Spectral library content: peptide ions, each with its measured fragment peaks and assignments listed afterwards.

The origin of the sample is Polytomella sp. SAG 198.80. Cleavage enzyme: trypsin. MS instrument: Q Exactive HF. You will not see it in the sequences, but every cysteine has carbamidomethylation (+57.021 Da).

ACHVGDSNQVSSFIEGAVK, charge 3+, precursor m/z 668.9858
175.119/0.04
328.132/0.14
369.133/0.05 = b3
374.239/0.05 = y4
421.166/0.06 = b8(2+)
429.678/0.04
444.292/0.19
468.198/0.05 = b4
473.234/0.05
475.166/0.05
485.194/0.05 = b9(2+)
503.281/0.07 = y5
508.753/0.07
559.317/0.10
616.365/0.09 = y6
627.791/0.04
636.794/0.09
640.247/0.07 = b6
660.366/0.23
673.384/0.05
727.278/0.07 = b7
747.397/0.46
763.430/0.08 = y7
815.470/0.05
826.390/0.04
841.322/0.14 = b8
844.414/0.15
850.464/0.13 = y8
862.424/1.00
872.404/0.05
891.406/0.06
937.496/0.59 = y9
945.462/0.17
969.379/0.23 = b9
1009.456/0.10
1016.498/0.07
1023.498/0.05
1036.563/0.15 = y10
1039.472/0.04
1059.537/0.07
Match confidence: 99%

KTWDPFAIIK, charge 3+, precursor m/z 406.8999
103.840/0.01
112.087/0.01
120.081/0.37 = imm F
129.102/0.15 = y1-H2O
136.075/0.03
147.112/0.16 = y1
157.133/0.06 = internal-AI-CO
159.091/0.03 = imm W
171.115/0.02
175.119/0.04
185.128/0.08 = internal-AI
199.180/0.07
199.921/0.03
203.117/0.05
217.133/0.06 = internal-PF-CO
219.112/0.04 = internal-FA
241.748/0.04
242.886/0.04
245.126/0.07 = internal-PF
260.196/0.27 = y2
291.659/0.07
303.893/0.07
316.163/0.13 = internal-PFA
367.520/0.09
373.279/0.13 = y3
416.229/0.18 = b3
430.255/0.11
441.225/0.10
444.317/0.46 = y4
469.254/0.12
485.248/0.38
531.254/1.00 = b4
536.319/0.17
567.548/0.15
591.380/0.20 = y5
628.307/0.19 = b5
711.233/0.21
1142.371/0.49
Match confidence: 99%

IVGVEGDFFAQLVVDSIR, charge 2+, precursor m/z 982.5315
120.081/0.01 = imm F
129.102/0.01
175.118/0.02 = y1
185.165/0.03 = a2
213.160/0.02 = b2
242.151/0.02 = internal-QL
258.145/0.01
270.181/0.06 = b3
286.140/0.01 = internal-GVE
295.148/0.01
312.155/0.02
341.255/0.02
373.208/0.05
375.234/0.11 = y3
411.224/0.03
433.138/0.02
455.185/0.02
490.260/0.04 = y4
510.288/0.02
546.289/0.02
557.267/0.02
574.288/0.03
589.327/0.05 = y5
611.242/0.02
646.321/0.04
673.351/0.06
688.395/0.09 = y6
799.510/0.04
801.486/0.07 = y7
929.537/0.23 = y8
933.430/0.05
950.448/0.06
1000.576/0.47 = y9
1072.519/0.06
1128.594/0.08
1147.647/0.47 = y10
1294.701/0.49 = y11
1466.774/0.80 = y13
1506.905/0.11
1595.803/1.00 = y14
Match confidence: 99%

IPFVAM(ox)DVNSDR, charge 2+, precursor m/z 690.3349
175.119/0.15 = y1
217.135/0.13
245.129/0.19
514.303/0.34
587.305/0.14
590.290/0.22 = y5
615.307/0.12
633.792/0.23 = y11(2+)
645.337/0.18
661.383/0.17
672.330/0.12
694.386/0.13
703.361/0.14
705.315/0.12 = y6
759.390/0.24
773.359/0.20
788.354/0.27 = y7-CH4SO
830.409/0.21
844.419/0.15
851.319/0.13
859.395/1.00 = y8-CH4SO
865.378/0.35
888.443/0.22
907.445/0.14
923.389/0.66 = y8
956.530/0.26
958.460/0.69 = y9-CH4SO
976.452/0.47
978.471/0.26
989.501/0.17
1016.488/0.28
1020.524/0.14
1022.464/0.35 = y9
1070.465/0.17
1105.526/0.78 = y10-CH4SO
1129.552/0.63
1136.513/0.20
1169.515/0.35 = y10
1202.570/0.25
1228.627/0.48
Match confidence: 99%